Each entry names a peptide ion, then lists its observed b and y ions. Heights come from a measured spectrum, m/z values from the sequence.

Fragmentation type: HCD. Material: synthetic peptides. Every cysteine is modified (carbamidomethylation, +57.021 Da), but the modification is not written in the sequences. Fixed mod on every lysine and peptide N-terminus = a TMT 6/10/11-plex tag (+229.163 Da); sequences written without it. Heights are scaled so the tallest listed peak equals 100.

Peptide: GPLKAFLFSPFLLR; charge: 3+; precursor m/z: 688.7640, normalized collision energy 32
<pre>
175.119 : 67.0 <y1>
287.192 : 19.0 <b1>
288.203 : 8.0 <y2>
323.208 : 9.0 <y5^2>
427.797 : 32.0 <b4^2>
463.315 : 37.0 <b5^2>
497.328 : 6.0 <b3>
536.850 : 79.0 <b6^2>
593.392 : 89.0 <b7^2>
645.408 : 36.0 <y5>
666.926 : 56.0 <b8^2>
710.442 : 72.0 <b9^2>
732.440 : 41.0 <y6>
784.482 : 12.0 <y11^2>
832.502 : 81.0 <b11^2>
879.509 : 65.0 <y7>
889.044 : 71.0 <b12^2>
889.550 : 100.0 <y13^2>
945.586 : 24.0 <b13^2>
992.593 : 38.0 <y8>
1139.661 : 34.0 <y9>
1210.698 : 21.0 <y10>
</pre>

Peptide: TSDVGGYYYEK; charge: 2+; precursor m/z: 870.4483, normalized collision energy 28
<pre>
331.218 : 25.0 <b1>
376.276 : 53.0 <y1>
418.250 : 12.0 <b2>
505.318 : 18.0 <y2>
533.277 : 100.0 <b3>
632.345 : 21.0 <b4>
668.382 : 14.0 <y3>
689.367 : 9.0 <b5>
746.388 : 9.0 <b6>
831.445 : 18.0 <y4>
909.452 : 13.0 <b7>
994.508 : 3.0 <y5>
1051.530 : 6.0 <y6>
1072.515 : 7.0 <b8>
1108.551 : 12.0 <y7>
1207.620 : 14.0 <y8>
</pre>

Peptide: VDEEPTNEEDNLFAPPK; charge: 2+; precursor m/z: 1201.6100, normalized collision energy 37
<pre>
329.239 : 8.0 <b1>
376.276 : 60.0 <y1>
444.266 : 26.0 <b2>
473.328 : 28.0 <y2>
570.381 : 100.0 <y3>
573.308 : 16.0 <b3>
641.418 : 18.0 <y4>
702.351 : 36.0 <b4>
788.487 : 4.0 <y5>
799.404 : 2.0 <b5>
900.451 : 5.0 <b6>
1014.494 : 4.0 <b7>
1143.537 : 4.0 <b8>
1272.579 : 2.0 <b9>
1387.606 : 4.0 <b10>
1501.649 : 3.0 <b11>
1614.733 : 2.0 <b12>
</pre>